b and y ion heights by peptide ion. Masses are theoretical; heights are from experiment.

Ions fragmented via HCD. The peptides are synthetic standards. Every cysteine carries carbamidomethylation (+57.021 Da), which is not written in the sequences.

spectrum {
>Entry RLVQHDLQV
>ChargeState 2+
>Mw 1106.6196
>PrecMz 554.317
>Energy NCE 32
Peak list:
peak 118.086 1 y1
peak 246.145 5 y2
peak 270.192 1 b2
peak 317.693 8 b5^2
peak 359.229 1 y3
peak 369.261 4 b3
peak 375.206 100 b6^2
peak 431.748 28 b7^2
peak 495.778 24 b8^2
peak 497.319 14 b4
peak 611.315 2 y5
peak 634.378 9 b5
peak 749.405 31 b6
peak 838.442 1 y7
peak 862.489 15 b7
peak 990.548 1 b8
}

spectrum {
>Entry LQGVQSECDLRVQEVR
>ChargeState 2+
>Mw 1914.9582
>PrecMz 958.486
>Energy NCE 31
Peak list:
peak 175.119 56 y1
peak 242.150 33 b2
peak 274.187 100 y2
peak 299.171 28 b3
peak 398.240 16 b4
peak 403.230 5 y3
peak 526.298 4 b5
peak 531.289 6 y4
peak 587.803 24 y9^2
peak 630.357 22 y5
peak 742.373 6 b7
peak 899.542 95 y7
peak 1017.431 33 b9
peak 1286.616 16 b11
peak 1642.785 7 b14
}

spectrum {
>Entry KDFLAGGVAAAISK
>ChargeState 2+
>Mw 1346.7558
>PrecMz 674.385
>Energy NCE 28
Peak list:
peak 147.113 25 y1
peak 234.145 100 y2
peak 244.129 51 b2
peak 347.229 25 y3
peak 391.198 30 b3
peak 418.266 20 y4
peak 430.237 23 b9^2
peak 465.756 14 b10^2
peak 489.303 14 y5
peak 501.274 13 b11^2
peak 504.282 42 b4
peak 552.824 2 y12^2
peak 557.816 1 b12^2
peak 560.340 22 y6
peak 575.319 49 b5
peak 601.332 6 b13^2
peak 632.340 10 b6
peak 659.409 8 y7
peak 689.362 6 b7
peak 716.430 21 y8
peak 773.452 98 y9
peak 788.430 15 b8
peak 844.489 100 y10
peak 859.467 9 b9
peak 930.504 15 b10
peak 957.573 34 y11
peak 1001.541 40 b11
peak 1104.641 33 y12
peak 1114.625 39 b12
peak 1201.658 11 b13
peak 1219.668 38 y13
}

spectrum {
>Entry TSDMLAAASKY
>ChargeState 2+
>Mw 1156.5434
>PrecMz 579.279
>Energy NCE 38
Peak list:
peak 182.081 11 y1
peak 189.087 29 b2
peak 304.114 100 b3
peak 310.176 39 y2
peak 397.208 29 y3
peak 435.154 8 b4
peak 468.245 22 y4
peak 539.282 25 y5
peak 548.238 2 b5
peak 610.320 36 y6
peak 619.276 2 b6
peak 690.313 1 b7
peak 723.404 18 y7
peak 854.444 7 y8
peak 969.471 10 y9
peak 1056.503 4 y10
}

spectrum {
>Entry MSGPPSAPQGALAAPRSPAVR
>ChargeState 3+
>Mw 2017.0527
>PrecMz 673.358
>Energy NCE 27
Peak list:
peak 175.119 2 y1
peak 219.080 4 b2
peak 276.101 4 b3
peak 373.154 4 b4
peak 427.254 1 y8^2
peak 462.772 1 y9^2
peak 470.207 1 b5
peak 519.314 1 y10^2
peak 554.833 1 y11^2
peak 557.239 2 b6
peak 583.344 3 y12^2
peak 628.276 7 b7
peak 647.373 1 y13^2
peak 695.899 100 y14^2
peak 731.418 18 y15^2
peak 774.934 17 y16^2
peak 823.460 80 y17^2
peak 871.987 7 y18^2
peak 900.497 12 y19^2
peak 944.013 8 y20^2
peak 981.446 1 b11
}

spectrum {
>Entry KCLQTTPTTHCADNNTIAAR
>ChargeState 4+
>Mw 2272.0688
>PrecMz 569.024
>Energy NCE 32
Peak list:
peak 175.119 22 y1
peak 246.156 12 y2
peak 289.133 6 b2
peak 316.165 5 b5^2
peak 317.193 100 y3
peak 430.277 86 y4
peak 530.276 13 b4
peak 531.325 18 y5
peak 621.786 8 y11^2
peak 631.323 11 b5
peak 672.310 8 y12^2
peak 732.371 19 b6
peak 757.840 10 b13^2
peak 771.360 30 y14^2
peak 814.861 25 b14^2
peak 871.883 28 b15^2
}

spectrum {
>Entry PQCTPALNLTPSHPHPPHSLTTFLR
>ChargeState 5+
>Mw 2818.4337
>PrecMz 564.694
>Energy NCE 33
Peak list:
peak 175.119 11 y1
peak 226.119 21 b2
peak 288.203 2 y2
peak 386.149 17 b3
peak 435.271 3 y3
peak 468.258 3 y12^3
peak 487.197 63 b4
peak 487.775 16 y8^2
peak 513.944 10 y13^3
peak 536.301 16 y9^2
peak 542.955 4 y14^3
peak 575.306 58 y15^3
peak 584.250 3 b5
peak 584.827 100 y10^2
peak 608.988 30 y16^3
peak 637.367 13 y5
peak 646.683 2 y17^3
peak 653.357 10 y11^2
peak 655.287 61 b6
peak 684.697 3 y18^3
peak 701.883 31 y12^2
peak 722.392 2 y19^3
peak 768.371 9 b7
peak 770.413 7 y13^2
peak 813.929 9 y14^2
peak 837.483 15 y7
peak 862.455 47 y15^2
peak 882.414 8 b8
peak 912.979 10 y16^2
peak 969.521 2 y17^2
peak 974.542 5 y8
peak 1026.542 1 y18^2
peak 1071.595 6 y9
peak 1168.647 27 y10
peak 1305.706 2 y11
peak 1402.759 7 y12
}